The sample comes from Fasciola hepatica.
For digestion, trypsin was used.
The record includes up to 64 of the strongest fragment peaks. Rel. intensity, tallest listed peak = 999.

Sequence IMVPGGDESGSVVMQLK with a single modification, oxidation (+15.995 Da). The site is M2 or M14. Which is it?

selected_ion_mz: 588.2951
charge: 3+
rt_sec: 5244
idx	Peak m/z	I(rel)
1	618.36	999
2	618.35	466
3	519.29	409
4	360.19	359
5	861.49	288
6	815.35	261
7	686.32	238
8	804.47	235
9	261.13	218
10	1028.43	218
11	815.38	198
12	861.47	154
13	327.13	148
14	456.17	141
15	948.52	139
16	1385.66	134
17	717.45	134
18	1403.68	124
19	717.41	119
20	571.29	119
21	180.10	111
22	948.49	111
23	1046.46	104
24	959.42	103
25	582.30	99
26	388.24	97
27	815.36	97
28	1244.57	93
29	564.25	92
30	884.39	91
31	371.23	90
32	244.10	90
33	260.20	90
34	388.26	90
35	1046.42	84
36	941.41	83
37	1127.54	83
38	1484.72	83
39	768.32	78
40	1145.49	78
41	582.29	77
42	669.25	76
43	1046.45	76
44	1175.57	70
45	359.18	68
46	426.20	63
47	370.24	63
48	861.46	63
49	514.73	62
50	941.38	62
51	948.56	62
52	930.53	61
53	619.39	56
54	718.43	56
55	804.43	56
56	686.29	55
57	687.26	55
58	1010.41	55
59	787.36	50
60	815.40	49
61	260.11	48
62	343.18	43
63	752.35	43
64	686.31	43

Putting the modification on M2 matches b3 at 360.19, y4 at 519.29 and y5 at 618.36; putting it on M14 does not. M2 is the modified position, so the peptide reads IM[Oxidation]VPGGDESGSVVMQLK.

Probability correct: 0.99
Marked peaks: 618.36 -> y5; 519.29 -> y4; 360.19 -> b3; 861.49 -> y8; 686.32 -> b7; 804.47 -> y7; 261.13 -> b2; 1028.43 -> b11-H2O; 456.17 -> int(PGGDE); 948.52 -> y9; 1385.66 -> y14-H2O; 1403.68 -> y14; 571.29 -> b6; 959.42 -> b10; 815.36 -> b8; 1244.57 -> b13; 884.39 -> b9-H2O; 371.23 -> y3-NH3; 260.20 -> y2; 388.26 -> y3; 941.41 -> b10-H2O; 1484.72 -> y15-H2O; 582.29 -> precursor-H2O+++; 1046.45 -> b11; 1175.57 -> y11-NH3; 359.18 -> int(VMQ); 370.24 -> y3-H2O; 260.11 -> int(MQ)